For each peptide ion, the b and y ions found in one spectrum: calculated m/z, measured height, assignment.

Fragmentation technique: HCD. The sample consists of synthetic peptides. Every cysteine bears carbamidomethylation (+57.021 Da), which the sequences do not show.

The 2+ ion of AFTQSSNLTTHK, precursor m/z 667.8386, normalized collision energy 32
147.11; 70 (y1)
219.11; 440 (b2)
284.17; 180 (y2)
320.16; 140 (b3)
385.22; 150 (y3)
448.22; 20 (b4)
486.27; 200 (y4)
508.26; 80 (y9(2+))
535.25; 30 (b5)
558.79; 390 (y10(2+))
599.35; 80 (y5)
632.32; 90 (y11(2+))
713.39; 150 (y6)
800.43; 360 (y7)
887.46; 1000 (y8)
1015.52; 250 (y9)
1116.56; 430 (y10)

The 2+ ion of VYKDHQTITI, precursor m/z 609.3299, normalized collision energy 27
132.10; 91 (y1)
233.15; 1000 (y2)
263.14; 182 (b2)
346.23; 30 (y3)
436.72; 273 (b7(2+))
478.26; 91 (y8(2+))
493.26; 424 (b8(2+))
506.26; 30 (b4)
543.78; 788 (b9(2+))
559.80; 182 (y9(2+))
575.34; 30 (y5)
643.32; 121 (b5)
712.40; 30 (y6)
771.38; 151 (b6)
827.43; 61 (y7)
872.43; 182 (b7)
955.52; 273 (y8)
985.51; 758 (b8)
1086.56; 91 (b9)
1118.58; 61 (y9)

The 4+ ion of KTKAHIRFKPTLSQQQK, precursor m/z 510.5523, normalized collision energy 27
147.11; 217 (y1)
436.93; 87 (b11(3+))
465.26; 130 (y8(2+))
474.63; 217 (b12(3+))
491.80; 87 (b8(2+))
531.29; 87 (y4)
546.33; 43 (b14(3+))
555.85; 87 (b9(2+))
561.32; 87 (y14(3+))
589.01; 87 (b15(3+))
604.02; 348 (y15(3+))
618.32; 391 (y5)
631.70; 261 (b16(3+))
637.70; 1000 (y16(3+))
731.40; 87 (y6)
841.48; 43 (y14(2+))

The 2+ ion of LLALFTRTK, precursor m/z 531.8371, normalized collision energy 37
147.11; 20 (y1)
227.18; 640 (b2)
248.16; 20 (y2)
298.21; 290 (b3)
326.69; 50 (y5(2+))
383.23; 80 (y6(2+))
404.26; 40 (y3)
418.75; 100 (y7(2+))
475.30; 60 (y8(2+))
505.31; 200 (y4)
652.38; 620 (y5)
765.46; 410 (y6)
836.50; 1000 (y7)
949.58; 120 (y8)

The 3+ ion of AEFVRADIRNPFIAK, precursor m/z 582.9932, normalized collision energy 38
147.11; 710 (y1)
201.09; 250 (b2)
218.15; 600 (y2)
331.23; 80 (y3)
348.16; 160 (b3)
447.22; 20 (b4)
479.80; 410 (y8(2+))
529.79; 200 (b9(2+))
572.83; 110 (y10(2+))
575.36; 40 (y5)
586.81; 1000 (b10(2+))
603.32; 80 (b5)
635.34; 140 (b11(2+))
674.36; 20 (b6)
689.40; 20 (y6)
708.87; 720 (b12(2+))
765.41; 270 (b13(2+))
773.95; 40 (y13(2+))
789.39; 910 (b7)
800.93; 80 (b14(2+))
838.47; 10 (y14(2+))
902.47; 20 (b8)

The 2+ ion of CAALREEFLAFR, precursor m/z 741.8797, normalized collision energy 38
175.12; 960 (y1)
232.08; 610 (b2)
303.11; 1000 (b3)
322.19; 160 (y2)
393.22; 180 (y3)
415.69; 130 (b7(2+))
416.20; 80 (b4)
489.23; 150 (b8(2+))
506.31; 130 (y4)
534.29; 30 (y8(2+))
545.77; 20 (b9(2+))
572.30; 160 (b5)
590.83; 50 (y9(2+))
626.35; 50 (y10(2+))
653.38; 380 (y5)
661.86; 50 (y11(2+))
701.34; 80 (b6)
782.42; 280 (y6)
830.38; 440 (b7)
911.46; 490 (y7)
977.45; 470 (b8)
1090.54; 320 (b9)
1161.57; 380 (b10)
1308.64; 110 (b11)

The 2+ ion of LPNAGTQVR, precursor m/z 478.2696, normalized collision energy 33
175.12; 170 (y1)
211.14; 130 (b2)
274.19; 30 (y2)
280.66; 10 (y5(2+))
325.19; 40 (b3)
373.20; 30 (y7(2+))
396.22; 20 (b4)
402.25; 70 (y3)
421.73; 1000 (y8(2+))
503.29; 100 (y4)
560.32; 470 (y5)
631.35; 600 (y6)
745.40; 660 (y7)
842.45; 160 (y8)

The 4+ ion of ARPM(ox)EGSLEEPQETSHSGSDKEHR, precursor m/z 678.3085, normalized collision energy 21
494.23; 250 (b9(2+))
532.24; 833 (y14(3+))
558.75; 417 (b10(2+))
575.26; 83 (y15(3+))
745.33; 83 (b7)
797.86; 1000 (y14(2+))
858.41; 83 (b8)
862.39; 250 (y15(2+))
926.91; 167 (y16(2+))
987.46; 83 (b9)
1116.50; 250 (b10)

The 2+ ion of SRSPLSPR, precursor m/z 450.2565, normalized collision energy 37
175.12; 1000 (y1)
244.14; 310 (b2)
272.17; 270 (y2)
285.17; 200 (y5(2+))
331.17; 190 (b3)
359.20; 310 (y3)
472.29; 270 (y4)
541.31; 170 (b5)
569.34; 850 (y5)
628.34; 520 (b6)
656.37; 780 (y6)

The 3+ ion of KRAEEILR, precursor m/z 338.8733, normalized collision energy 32
175.12; 700 (y1)
201.15; 10 (y3(2+))
285.20; 10 (b2)
288.20; 1000 (y2)
330.19; 20 (y5(2+))
401.29; 440 (y3)
443.76; 240 (y7(2+))
485.28; 50 (b4)
530.33; 190 (y4)
614.33; 90 (b5)
659.37; 40 (y5)
730.41; 50 (y6)

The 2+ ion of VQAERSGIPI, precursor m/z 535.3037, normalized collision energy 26
228.13; 130 (b2)
229.15; 1000 (y2)
299.17; 10 (b3)
421.23; 20 (b8(2+))
469.76; 30 (b9(2+))
485.77; 20 (y9(2+))
728.37; 30 (b7)
771.44; 30 (y7)
841.45; 850 (b8)
842.47; 580 (y8)
970.53; 10 (y9)

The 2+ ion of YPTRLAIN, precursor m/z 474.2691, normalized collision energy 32
133.06; 810 (y1)
246.14; 110 (y2)
261.12; 70 (b2)
351.70; 170 (b6(2+))
392.74; 420 (y7(2+))
408.24; 30 (b7(2+))
518.27; 100 (b4)
586.37; 70 (y5)
631.36; 90 (b5)
687.41; 640 (y6)
702.39; 740 (b6)
784.47; 1000 (y7)
815.48; 370 (b7)